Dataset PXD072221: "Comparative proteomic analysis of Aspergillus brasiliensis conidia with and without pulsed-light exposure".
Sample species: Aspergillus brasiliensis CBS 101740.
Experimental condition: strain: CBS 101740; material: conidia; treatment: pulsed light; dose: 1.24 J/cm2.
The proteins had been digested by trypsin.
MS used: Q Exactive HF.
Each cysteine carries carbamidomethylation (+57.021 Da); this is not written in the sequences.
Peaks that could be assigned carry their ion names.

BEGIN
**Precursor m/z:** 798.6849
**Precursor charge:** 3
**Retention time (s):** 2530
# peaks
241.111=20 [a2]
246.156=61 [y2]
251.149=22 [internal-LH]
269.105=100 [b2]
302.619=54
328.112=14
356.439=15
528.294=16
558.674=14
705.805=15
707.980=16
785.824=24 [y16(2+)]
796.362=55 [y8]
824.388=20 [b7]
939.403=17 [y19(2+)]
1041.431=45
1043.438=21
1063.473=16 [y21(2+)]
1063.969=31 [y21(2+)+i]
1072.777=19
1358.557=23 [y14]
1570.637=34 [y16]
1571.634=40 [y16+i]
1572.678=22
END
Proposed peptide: MHTFGLHPDGPFGGM(ox)GGSAYDAR [high, 85%]
Modifications: oxidation on M15
Chemical formula: C104H148N30O32S2
Calculated mass: 2393.0317 Da
Explained intensity: 65%
Bonds covered: 6 of 22
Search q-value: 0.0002
Species: Aspergillus brasiliensis
Neutral mass: 2393.033 Da
Order not shown by the fragments: M1-H2, T3-F4, G5-H7, P8-D9, G10-M15, G16-D21, A22-R23